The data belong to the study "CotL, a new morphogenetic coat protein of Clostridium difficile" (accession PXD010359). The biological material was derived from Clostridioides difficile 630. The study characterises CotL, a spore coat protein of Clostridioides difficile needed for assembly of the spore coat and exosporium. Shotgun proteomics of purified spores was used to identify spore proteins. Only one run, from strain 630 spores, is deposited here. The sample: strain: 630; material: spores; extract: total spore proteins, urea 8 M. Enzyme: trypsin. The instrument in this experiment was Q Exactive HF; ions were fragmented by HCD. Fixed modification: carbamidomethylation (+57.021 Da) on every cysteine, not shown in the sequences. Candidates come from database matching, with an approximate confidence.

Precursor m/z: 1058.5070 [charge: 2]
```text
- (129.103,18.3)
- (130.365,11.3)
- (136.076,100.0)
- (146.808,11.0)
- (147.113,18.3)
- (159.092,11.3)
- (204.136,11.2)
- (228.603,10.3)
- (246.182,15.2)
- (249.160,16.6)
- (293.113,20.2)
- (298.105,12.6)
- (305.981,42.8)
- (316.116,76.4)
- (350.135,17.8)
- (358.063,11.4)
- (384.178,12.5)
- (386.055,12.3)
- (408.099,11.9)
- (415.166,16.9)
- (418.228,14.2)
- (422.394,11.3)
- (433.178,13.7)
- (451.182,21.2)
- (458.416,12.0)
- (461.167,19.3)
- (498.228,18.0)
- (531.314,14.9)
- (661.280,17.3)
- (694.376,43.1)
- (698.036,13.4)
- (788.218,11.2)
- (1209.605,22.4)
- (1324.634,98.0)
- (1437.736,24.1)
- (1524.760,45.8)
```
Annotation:
129.103,y(1)-H2O
136.076,imm. Y
147.113,y(1)
246.182,y(2)
293.113,int. EY
298.105,b(3)-H2O
316.116,b(3)
350.135,int. GEY
418.228,y(4)
461.167,b(4)-H2O
531.314,y(5)
661.280,b(6)-H2O
694.376,y(6)
1209.605,y(12)
1324.634,y(13)
1437.736,y(14)
1524.760,y(15)
Possible sequences:
#1 EGEYISIDGSTGNVYLGDVK: very high, 99%
PTMs: none; Chemical formula: C92H142N22O35; Error: -0.6 ppm; Species: Clostridioides difficile; Order taken from the database: E1-E3, Y4-I5, G9-V14, G17-D18